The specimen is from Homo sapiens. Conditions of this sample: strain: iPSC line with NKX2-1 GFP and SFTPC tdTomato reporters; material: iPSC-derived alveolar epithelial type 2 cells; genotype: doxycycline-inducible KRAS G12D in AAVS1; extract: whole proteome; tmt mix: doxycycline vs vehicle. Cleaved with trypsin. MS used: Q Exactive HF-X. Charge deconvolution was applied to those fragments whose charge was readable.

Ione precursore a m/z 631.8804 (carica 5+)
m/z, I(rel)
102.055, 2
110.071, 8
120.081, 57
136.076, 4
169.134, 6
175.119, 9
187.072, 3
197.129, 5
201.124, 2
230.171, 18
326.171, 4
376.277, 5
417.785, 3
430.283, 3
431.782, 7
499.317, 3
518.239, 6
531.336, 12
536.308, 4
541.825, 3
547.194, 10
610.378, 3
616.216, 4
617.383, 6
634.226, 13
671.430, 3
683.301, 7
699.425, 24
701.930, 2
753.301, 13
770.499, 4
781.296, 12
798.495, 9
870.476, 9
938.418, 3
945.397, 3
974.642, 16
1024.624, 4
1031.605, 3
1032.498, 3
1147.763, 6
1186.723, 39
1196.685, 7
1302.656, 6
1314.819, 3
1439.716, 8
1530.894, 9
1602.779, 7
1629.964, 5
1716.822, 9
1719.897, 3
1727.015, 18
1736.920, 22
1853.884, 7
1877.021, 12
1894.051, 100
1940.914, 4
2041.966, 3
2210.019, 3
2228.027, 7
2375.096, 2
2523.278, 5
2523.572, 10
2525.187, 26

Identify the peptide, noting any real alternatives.
C[Carbamidomethyl]RDDSFFGETSHNYHK[TMT6plex]FDSEYER (prob. 99%)

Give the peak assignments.
120.081	immonium F
230.171	tag ion
634.226	b5+
753.301	a6+
781.296	b6+
547.194	b4+
1716.822	y11+
175.119	y1+
1439.716	y9+
110.071	immonium H
683.301	y5+
1853.884	y12+
2228.027	y16+
1602.779	y10+
1302.656	y8+
1940.914	y13+
616.216	b5-H2O+
136.076	immonium Y
2041.966	y14+
945.397	y7+
2210.019	y16-H2O+
102.055	immonium E
2375.096	y17+

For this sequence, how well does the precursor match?
Since the calculated m/z is 631.8808, the error works out to -0.7 ppm.

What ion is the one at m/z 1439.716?
At m/z 1439.716 the ion is y9+, which denotes the last 9 residues (HKFDSEYER), charge 1+.

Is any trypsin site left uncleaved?
2; cleavage was missed after R2 and K16.

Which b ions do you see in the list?
b4, b5 and b6.